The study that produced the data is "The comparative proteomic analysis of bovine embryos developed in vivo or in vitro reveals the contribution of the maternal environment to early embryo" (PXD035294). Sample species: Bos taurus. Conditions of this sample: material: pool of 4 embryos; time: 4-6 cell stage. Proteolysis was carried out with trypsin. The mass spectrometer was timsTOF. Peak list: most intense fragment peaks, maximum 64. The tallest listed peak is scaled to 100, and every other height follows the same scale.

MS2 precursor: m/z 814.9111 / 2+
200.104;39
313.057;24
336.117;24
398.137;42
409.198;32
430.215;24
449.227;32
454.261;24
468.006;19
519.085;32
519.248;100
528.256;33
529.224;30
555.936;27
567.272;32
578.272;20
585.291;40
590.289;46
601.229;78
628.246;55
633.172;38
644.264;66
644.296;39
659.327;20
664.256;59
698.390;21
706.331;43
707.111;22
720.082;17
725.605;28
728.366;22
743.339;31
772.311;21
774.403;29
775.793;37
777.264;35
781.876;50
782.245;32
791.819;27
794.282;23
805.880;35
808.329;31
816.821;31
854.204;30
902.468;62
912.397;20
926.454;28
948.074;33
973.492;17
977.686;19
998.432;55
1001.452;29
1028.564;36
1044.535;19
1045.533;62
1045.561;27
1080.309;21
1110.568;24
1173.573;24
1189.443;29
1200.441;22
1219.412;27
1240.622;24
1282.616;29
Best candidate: VQDLEAAQALAQSER [99%]
PTMs: none; Formula: C67H113N21O26; Calculated monoisotopic mass: 1627.8166 Da; Error: -5.5 ppm; Matched intensity: 20%; Bond coverage: 8 of 14; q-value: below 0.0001; Protein: Unconventional myosin-Vb (MYO5B, A0A3Q1MKF2); Location: 1432-1446
Annotation: [(519.248, "y4"), (902.468, "y8"), (590.289, "y5"), (585.291, "b5"), (567.272, "b5-18"), (774.403, "y7"), (926.454, "b9"), (1173.573, "y11"), (1110.568, "b11"), (1044.535, "y10"), (973.492, "y9")]